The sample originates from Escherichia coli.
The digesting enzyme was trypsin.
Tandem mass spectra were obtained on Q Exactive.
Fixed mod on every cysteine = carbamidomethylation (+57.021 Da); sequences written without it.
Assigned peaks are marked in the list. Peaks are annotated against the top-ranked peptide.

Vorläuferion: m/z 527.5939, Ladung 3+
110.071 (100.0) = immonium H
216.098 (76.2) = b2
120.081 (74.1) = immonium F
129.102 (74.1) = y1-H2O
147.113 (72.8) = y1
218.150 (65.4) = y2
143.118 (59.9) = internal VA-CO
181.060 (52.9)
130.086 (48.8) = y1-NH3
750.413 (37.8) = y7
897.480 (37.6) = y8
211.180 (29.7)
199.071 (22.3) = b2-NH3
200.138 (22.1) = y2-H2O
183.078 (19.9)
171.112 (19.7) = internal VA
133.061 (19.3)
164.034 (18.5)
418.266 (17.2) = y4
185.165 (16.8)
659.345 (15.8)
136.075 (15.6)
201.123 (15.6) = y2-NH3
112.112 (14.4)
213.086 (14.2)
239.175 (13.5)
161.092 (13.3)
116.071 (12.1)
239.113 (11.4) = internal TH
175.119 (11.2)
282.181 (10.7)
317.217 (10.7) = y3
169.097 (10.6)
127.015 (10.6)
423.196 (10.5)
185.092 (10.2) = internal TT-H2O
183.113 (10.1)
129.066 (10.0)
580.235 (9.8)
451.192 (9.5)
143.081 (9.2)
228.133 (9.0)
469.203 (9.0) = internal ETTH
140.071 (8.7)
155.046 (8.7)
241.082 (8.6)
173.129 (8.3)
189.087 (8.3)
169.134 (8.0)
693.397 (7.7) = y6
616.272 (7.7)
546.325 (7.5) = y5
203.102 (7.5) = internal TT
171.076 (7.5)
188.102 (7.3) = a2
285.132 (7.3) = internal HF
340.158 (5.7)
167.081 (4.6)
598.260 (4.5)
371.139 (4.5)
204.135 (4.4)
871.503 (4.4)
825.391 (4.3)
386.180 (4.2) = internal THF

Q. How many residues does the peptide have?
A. A total of 14 residues.

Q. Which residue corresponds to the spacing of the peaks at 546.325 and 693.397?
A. The match is phenylalanine (F): gap 147.072, residue mass 147.068.

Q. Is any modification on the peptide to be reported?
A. No, none to report.

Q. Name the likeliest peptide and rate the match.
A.
* SQETTHFGFQTVAK (prob. 0.99)

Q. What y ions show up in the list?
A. y1, y2, y3, y4, y5, y6, y7 and y8.

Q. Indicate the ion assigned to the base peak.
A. The m/z 110.071 peak is immonium H, meaning the immonium ion of histidine.

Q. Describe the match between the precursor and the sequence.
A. Error in ppm: -2.0 (calculated m/z 527.5950).